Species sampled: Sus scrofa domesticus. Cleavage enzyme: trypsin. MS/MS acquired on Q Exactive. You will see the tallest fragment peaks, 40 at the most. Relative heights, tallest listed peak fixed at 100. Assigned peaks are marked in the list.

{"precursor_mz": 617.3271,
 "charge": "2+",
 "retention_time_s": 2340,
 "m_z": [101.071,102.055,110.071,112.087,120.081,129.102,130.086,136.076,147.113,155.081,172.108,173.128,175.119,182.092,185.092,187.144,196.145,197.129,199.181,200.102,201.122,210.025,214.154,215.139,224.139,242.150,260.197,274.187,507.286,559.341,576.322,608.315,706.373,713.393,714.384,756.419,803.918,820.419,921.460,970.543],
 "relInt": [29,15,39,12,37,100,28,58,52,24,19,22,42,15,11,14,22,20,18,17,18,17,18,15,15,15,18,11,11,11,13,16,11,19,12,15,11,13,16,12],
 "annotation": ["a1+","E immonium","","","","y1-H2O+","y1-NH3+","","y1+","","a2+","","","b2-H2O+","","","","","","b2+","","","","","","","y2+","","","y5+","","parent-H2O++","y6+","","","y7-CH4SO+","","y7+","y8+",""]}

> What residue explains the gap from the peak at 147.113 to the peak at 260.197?
The two peaks differ by 113.084; this matches leucine or isoleucine (L/I), residue mass 113.084.

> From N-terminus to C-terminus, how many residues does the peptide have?
Residues: 11.

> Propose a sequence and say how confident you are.
1. QALTNM(+15.99)GEILK (confident, 99%)

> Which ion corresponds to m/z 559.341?
The signal at m/z 559.341 corresponds to y5+, namely the last 5 residues (GEILK), charge 1+.

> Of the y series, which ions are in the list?
y1, y2, y5, y6, y7 and y8.

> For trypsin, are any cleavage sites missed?
No.

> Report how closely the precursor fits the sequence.
The m/z calculates to 617.3290, so the error is -3.1 ppm.